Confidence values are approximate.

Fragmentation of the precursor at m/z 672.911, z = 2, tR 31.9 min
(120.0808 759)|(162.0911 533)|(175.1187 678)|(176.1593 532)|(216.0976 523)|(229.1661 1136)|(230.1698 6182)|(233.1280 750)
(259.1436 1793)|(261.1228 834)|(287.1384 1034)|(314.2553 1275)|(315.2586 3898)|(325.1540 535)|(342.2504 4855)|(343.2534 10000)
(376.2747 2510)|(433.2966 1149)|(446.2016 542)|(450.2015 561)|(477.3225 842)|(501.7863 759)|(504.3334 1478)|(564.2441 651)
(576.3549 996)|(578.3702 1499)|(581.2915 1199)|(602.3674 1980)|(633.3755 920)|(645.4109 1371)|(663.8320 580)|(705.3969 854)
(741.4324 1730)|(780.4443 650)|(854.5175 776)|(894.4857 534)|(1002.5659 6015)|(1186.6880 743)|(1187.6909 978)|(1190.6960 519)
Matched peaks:
| m/z | ion |
|---|---|
| 343.25 | b1+ |
| 230.17 | cleaved tag |
| 1002.57 | y7+ |
| 315.26 | a1+ |
| 376.27 | y1+ |
| 576.35 | y3+ |
| 705.40 | y4+ |
| 501.79 | y7++ |
Interpretation: [TMT6plex]-LPTVEAEK[TMT6plex]
Conf.: confident, 98%
Other possibilities: none close
Mods: a TMT 6/10/11-plex tag on the N-terminus and a TMT 6/10/11-plex tag on K8
Molecular formula: C55[13C]8H107N11[15N]2O18
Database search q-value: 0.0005
Neutral mass: 1343.807 Da

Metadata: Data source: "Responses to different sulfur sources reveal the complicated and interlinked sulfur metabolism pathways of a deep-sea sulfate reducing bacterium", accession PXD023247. The sample originates from Oceanidesulfovibrio marinus. The proteins underwent trypsin digestion. Acquisition: HCD on Q Exactive Plus.